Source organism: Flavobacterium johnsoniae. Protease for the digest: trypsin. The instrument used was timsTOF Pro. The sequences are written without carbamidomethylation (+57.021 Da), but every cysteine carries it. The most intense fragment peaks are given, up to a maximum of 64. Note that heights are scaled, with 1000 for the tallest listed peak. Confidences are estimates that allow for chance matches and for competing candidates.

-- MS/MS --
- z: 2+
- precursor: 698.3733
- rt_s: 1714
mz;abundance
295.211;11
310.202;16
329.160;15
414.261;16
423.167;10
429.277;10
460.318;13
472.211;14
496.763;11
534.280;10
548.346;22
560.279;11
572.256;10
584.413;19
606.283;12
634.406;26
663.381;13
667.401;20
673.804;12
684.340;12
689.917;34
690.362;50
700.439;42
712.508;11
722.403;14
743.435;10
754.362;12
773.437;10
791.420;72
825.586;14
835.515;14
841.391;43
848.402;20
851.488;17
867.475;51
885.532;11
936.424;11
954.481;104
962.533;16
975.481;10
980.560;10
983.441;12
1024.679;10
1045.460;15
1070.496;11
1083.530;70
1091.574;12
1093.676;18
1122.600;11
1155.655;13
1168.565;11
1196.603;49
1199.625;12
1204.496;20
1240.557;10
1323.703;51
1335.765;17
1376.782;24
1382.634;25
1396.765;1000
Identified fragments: y4 460.318 | y7 +EN(deam)S 791.420 | y8 +Y 954.481 | y9 +E 1083.530 | y10 +L 1196.603 | b8 936.424 | b3-H2O 295.211
Proposed peptide: AKLEYEN(deam)SLSLK
How sure: moderate
Observed mass: 1394.732 Da